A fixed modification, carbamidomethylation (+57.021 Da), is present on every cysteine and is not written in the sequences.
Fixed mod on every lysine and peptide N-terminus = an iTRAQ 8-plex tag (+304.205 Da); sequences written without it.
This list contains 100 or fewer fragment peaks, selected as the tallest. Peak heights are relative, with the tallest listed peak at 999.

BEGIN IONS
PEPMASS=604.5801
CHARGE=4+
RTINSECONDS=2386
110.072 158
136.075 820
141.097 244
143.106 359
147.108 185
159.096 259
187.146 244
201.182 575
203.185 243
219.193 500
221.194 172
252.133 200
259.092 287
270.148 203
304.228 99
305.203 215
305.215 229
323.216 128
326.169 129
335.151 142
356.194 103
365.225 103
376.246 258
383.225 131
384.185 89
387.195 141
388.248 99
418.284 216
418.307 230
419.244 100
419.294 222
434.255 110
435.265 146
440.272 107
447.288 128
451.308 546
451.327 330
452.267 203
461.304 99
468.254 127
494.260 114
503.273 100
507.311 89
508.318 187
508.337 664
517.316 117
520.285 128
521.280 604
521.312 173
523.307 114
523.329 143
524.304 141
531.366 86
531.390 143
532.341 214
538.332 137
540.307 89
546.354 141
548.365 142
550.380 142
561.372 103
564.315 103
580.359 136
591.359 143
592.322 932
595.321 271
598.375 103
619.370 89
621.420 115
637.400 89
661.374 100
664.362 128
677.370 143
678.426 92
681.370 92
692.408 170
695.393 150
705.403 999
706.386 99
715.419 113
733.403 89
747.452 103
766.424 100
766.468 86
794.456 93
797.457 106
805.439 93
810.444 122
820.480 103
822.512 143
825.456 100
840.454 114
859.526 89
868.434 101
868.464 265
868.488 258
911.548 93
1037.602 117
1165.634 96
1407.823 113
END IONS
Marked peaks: y1 +K at 451.308; y2 +G at 508.337; y3 +I at 621.420; b2 +TD at 521.280; b3 +A at 592.322; b4 +I at 705.403; b5 +Y at 868.464; b2-H2O at 503.273; int(PATL) at 383.225; immonium Y at 136.075
Proposed peptides:
- TDAIYPATLETISNIGK - 99%
Monoisotopic mass: 2414.3518 Da; Precursor error: -25.0 ppm; Intensity explained: 27%; Bond coverage: 7 of 16; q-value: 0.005; Measured neutral mass: 2414.291 Da

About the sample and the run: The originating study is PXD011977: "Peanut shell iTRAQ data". Taxon: Arachis hypogaea. Experimental condition: run type: fraction series; material: shell; extract: high-pH reversed-phase peptide fraction; itraq channels: mixed treatment conditions. Protease used: trypsin. MS/MS acquired on TripleTOF 5600.